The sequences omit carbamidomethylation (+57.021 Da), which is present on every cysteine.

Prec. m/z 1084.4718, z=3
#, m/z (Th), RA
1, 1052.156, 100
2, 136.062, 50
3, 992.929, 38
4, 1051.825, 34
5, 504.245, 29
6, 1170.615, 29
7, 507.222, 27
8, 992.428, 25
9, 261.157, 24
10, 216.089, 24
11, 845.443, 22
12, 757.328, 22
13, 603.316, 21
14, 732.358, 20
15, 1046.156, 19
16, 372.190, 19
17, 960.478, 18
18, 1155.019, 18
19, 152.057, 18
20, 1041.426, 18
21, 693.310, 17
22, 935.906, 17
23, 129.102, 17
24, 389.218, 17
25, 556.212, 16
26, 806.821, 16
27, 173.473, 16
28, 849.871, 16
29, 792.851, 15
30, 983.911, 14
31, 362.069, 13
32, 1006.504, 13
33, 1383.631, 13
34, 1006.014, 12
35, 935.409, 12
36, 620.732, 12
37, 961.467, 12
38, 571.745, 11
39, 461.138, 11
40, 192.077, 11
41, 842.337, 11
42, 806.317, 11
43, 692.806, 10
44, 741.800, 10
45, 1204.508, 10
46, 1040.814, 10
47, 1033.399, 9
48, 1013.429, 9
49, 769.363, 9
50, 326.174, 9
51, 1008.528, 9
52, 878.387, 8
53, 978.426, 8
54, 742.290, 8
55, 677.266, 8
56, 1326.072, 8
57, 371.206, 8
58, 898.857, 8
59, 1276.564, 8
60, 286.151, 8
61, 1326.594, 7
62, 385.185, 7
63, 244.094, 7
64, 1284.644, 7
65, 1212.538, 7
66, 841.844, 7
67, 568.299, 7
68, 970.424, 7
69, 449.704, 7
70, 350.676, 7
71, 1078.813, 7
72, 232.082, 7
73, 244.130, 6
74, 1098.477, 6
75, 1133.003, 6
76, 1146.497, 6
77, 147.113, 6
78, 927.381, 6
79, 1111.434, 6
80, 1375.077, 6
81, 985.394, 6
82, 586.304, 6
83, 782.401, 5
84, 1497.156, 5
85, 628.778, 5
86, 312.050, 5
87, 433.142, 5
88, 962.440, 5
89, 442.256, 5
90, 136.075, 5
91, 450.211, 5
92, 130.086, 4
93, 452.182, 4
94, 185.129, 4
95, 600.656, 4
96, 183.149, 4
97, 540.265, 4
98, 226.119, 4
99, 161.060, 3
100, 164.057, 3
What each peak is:
147.113,y1+ +K
261.157,y2+ +N
389.218,y3+ +Q
504.245,y4+ +D
603.316,y5+ +V
732.358,y6+ +E
845.443,y7+ +I
960.478,y8+ +D
1170.615,y10+ +PI
1284.644,y11+ +N
1006.504,y18++
1276.564,y22++
286.151,b2+ +RE
442.256,b3+ +R
350.676,b5++ +EE
1111.434,b8+ +S[Phospho]ED
556.212,b8++
620.732,b9++ +E
677.266,b10++ +L
741.800,b11++ +E
806.317,b12++ +E
841.844,b13++ +A
898.857,b14++ +N
927.381,b15++ +G
1041.426,b17++ +NN
1146.497,b19++ +PI
129.102,y1-H2O+
130.086,y1-NH3+
244.130,y2-NH3+
371.206,y3-H2O+
372.190,y3-NH3+
586.304,y5-NH3+
769.363,b6-H3PO4+
385.185,b6-H3PO4++
449.704,b7-H3PO4++
1013.429,b8-H3PO4+
507.222,b8-H3PO4++
571.745,b9-H3PO4++
692.806,b11-H3PO4++
757.328,b12-H3PO4++
792.851,b13-H3PO4++
849.871,b14-H3PO4++
878.387,b15-H3PO4++
935.409,b16-H3PO4++
992.428,b17-H3PO4++
1155.019,b20-H3PO4++
1051.825,p-H3PO4+++
1078.813,p-NH3+++
244.094,internal DQ
326.174,internal PID
568.299,internal PIDIE
450.211,b7-H3PO4++ M+1
693.310,b11-H3PO4++ M+1
742.290,b11++ M+1
806.821,b12++ M+1
842.337,b13++ M+1
935.906,b16-H3PO4++ M+1
961.467,y8+ M+1
992.929,b17-H3PO4++ M+1
1052.156,p-H3PO4+++ M+1
Call: REREES[Phospho]EDELEEANGNNPIDIEVDQNK
Probability: 99%
PTMs: phosphorylation on S6
Molecular formula: C127H204N39O59P
Error: +1.1 ppm
Share of listed intensity explained: 70%
Backbone bonds with an ion: 21 of 26
Precursor neutral mass: 3250.394 Da

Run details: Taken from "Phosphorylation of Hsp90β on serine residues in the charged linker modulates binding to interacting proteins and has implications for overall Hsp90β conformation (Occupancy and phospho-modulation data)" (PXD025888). Source species: Homo sapiens. Which instrument? Orbitrap Fusion.